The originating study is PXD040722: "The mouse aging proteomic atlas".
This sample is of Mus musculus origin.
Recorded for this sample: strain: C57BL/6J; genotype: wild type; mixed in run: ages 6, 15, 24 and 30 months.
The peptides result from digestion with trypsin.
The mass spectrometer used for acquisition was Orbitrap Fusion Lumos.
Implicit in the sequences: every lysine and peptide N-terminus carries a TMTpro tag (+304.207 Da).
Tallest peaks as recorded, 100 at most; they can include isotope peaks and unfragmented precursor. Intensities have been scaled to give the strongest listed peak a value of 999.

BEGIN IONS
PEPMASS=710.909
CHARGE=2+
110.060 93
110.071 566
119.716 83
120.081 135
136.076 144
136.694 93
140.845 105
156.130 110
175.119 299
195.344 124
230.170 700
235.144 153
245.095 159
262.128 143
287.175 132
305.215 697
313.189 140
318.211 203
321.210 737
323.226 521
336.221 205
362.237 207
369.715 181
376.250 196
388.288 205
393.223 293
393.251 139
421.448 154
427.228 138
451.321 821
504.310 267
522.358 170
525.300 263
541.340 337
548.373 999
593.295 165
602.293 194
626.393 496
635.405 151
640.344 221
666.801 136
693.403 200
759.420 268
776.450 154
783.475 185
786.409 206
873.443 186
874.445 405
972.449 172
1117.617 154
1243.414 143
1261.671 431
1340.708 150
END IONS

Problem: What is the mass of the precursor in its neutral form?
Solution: 1419.803 Da, i.e. (m/z − 1.00728) × 2.

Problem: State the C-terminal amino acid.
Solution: Lysine, K.

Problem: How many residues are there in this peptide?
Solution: It has 7 residues.

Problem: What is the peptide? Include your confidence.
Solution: GYNFSPK (0.95)

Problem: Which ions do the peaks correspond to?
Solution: y1 (451.321), y2 (548.373), y3 (635.405), b1 (362.237), b2 (525.300), b4 (786.409), b5 (873.443), immonium F (120.081), immonium Y (136.076), intact tag (305.215)

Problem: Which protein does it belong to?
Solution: Glutathione hydrolase 1 proenzyme (Ggt1, Q60928), residues 294 to 300.